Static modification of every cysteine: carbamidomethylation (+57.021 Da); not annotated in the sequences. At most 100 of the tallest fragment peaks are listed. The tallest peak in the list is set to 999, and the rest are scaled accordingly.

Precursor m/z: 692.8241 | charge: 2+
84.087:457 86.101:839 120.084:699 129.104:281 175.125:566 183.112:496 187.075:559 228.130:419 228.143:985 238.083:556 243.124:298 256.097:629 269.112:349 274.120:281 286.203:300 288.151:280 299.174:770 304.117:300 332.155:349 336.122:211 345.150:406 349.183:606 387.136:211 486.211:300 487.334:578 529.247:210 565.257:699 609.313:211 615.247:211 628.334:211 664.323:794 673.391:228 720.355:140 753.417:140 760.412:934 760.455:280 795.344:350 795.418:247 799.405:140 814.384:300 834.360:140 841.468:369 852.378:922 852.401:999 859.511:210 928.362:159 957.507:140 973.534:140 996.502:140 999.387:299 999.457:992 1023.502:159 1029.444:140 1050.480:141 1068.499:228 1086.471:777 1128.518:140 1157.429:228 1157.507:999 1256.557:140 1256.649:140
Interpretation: LNASFGMVSESSR
Probability correct: 99%
Formula: C57H93N17O21S
Precursor error: -8.4 ppm
Matched intensity: 36%
Neutral mass: 1383.634 Da
Order not shown by the fragments: L1-N2, S9-E10
Identified fragments:
* 175.13 = y1
* 228.13 = b2
* 299.17 = b3
* 304.12 = internal SES
* 332.16 = y3-NH3
* 349.18 = y3
* 565.26 = y5
* 664.32 = y6
* 795.34 = y7
* 834.36 = y8-H2O
* 852.38 = y8
* 999.46 = y9
* 1068.50 = y10-H2O
* 1086.47 = y10
* 1157.51 = y11

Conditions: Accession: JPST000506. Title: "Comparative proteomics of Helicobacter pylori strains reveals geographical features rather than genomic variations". Sample conditions: organism: Helicobacter pylori. Digestion was done with trypsin.